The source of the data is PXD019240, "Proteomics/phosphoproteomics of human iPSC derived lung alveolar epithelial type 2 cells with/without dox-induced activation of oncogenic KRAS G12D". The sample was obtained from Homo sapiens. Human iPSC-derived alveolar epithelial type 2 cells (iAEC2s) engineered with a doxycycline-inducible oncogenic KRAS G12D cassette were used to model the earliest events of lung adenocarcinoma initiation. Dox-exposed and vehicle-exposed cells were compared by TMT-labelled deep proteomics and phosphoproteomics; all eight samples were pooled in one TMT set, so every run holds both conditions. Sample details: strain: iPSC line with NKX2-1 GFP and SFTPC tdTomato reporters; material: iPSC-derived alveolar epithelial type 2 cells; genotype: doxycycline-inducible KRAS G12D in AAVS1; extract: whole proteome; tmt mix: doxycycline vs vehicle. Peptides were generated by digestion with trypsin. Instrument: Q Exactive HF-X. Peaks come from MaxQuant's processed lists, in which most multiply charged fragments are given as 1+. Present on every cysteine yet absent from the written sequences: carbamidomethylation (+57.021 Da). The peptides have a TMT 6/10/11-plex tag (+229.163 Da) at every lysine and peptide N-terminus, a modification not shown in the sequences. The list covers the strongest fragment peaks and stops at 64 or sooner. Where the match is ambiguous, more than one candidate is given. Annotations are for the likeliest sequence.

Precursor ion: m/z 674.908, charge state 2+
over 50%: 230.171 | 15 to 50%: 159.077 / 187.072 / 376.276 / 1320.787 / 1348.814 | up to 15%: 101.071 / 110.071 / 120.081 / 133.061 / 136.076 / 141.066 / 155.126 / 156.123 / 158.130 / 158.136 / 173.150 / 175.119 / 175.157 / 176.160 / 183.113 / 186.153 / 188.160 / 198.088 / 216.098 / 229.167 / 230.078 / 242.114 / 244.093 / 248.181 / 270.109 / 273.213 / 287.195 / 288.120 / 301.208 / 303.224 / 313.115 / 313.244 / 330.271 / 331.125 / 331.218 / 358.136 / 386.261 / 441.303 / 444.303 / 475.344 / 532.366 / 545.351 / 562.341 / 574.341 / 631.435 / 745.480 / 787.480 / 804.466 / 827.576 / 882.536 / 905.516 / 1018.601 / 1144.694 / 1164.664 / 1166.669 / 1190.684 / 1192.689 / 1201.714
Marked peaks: 230.17 is whole tag, 303.22 is a1, 331.22 is b1, 376.28 is y1, 444.30 is b2, 545.35 is b3, 562.34 is y3, 787.48 is b5, 804.47 is y5, 905.52 is y6, 1018.60 is y7, 1348.81 is precursor
First choice: TITELGEK
Conf.: 90%
Molecular formula: C54[13C]8H107N11[15N]2O19; Share of listed intensity explained: 39%; Bonds covered: 5 of 7; Protein match: Dihydrolipoyllysine-residue succinyltransferase component of 2-oxoglutarate dehydrogenase complex, mitochondrial (DLST, P36957); Position in protein: 346-353; Taxon: Homo sapiens; Observed mass: 1347.801 Da; Residues the ladder does not order: E4-L5, G6-E7